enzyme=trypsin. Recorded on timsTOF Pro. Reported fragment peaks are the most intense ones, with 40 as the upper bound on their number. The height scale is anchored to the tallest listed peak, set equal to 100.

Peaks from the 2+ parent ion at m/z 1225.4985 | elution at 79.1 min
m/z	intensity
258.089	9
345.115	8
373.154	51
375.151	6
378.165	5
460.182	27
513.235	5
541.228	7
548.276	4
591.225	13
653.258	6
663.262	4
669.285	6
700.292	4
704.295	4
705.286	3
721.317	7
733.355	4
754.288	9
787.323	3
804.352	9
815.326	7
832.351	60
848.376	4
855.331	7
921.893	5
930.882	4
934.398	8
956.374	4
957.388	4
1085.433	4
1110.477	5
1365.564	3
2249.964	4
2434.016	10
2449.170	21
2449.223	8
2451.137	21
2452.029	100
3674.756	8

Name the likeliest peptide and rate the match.
  VYDYYQPSDSFETTYMSPC[Carbamidomethyl]P - 99%

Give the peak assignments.
- y3, 373.154
- y4, 460.182
- y5, 591.225
- y6, 754.288
- y7, 855.331
- y8, 956.374
- y9, 1085.433
- b3, 378.165
- b4, 541.228
- b5, 704.295
- b6, 832.351
- b11, 1365.564
- y2-H2O, 258.089
- b6-NH3, 815.326
- a4, 513.235
- a6, 804.352
- internal PSDSFE, 663.262

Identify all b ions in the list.
b3, b4, b5, b6 and b11.

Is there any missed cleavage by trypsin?
Zero missed sites.

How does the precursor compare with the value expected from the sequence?
The calculated value is m/z 1225.4956, and the resulting error is +2.4 ppm.

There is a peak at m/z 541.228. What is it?
The peak at m/z 541.228 belongs to b4, i.e. the first 4 residues (VYDY), charge 1+.